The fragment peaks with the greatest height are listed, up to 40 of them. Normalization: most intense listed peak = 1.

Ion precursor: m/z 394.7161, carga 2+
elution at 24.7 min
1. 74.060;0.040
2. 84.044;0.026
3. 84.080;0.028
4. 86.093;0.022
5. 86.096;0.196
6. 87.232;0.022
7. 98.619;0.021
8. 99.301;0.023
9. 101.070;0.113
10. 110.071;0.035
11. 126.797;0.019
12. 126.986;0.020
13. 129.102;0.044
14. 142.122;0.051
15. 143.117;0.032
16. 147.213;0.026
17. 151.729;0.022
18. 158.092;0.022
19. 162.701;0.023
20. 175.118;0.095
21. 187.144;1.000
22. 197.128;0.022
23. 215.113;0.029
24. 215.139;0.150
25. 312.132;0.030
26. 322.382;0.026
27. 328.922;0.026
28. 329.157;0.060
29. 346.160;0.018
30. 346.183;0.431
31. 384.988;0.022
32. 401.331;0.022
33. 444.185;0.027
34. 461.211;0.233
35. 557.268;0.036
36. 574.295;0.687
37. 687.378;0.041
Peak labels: y1 = 175.118; y3 = 346.183; y4 = 461.211; y5 = 574.295; y6 = 687.378; b2 = 215.139; y1-NH3 = 158.092; y2-NH3 = 215.113; y3-NH3 = 329.157; y4-NH3 = 444.185; y5-NH3 = 557.268; b2-H2O = 197.128; a1 = 74.060; a2 = 187.144; Imm-L/I = 86.096
Candidate sequences:
* TLLDNGR | 99%
Elemental formula: C32H57N11O12
Monoisotopic mass: 787.4188 Da
Precursor mass error: -1.5 ppm
Matched intensity: 82%
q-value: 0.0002
Order not fixed by the main ion series: N5-G6

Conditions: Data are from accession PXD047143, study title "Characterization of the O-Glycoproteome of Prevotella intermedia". The sample under study is from Prevotella intermedia ATCC 25611 = DSM 20706. Sample details: strain: ATCC 25611. Protein digestion was performed with trypsin. These spectra were measured on Orbitrap Fusion Lumos.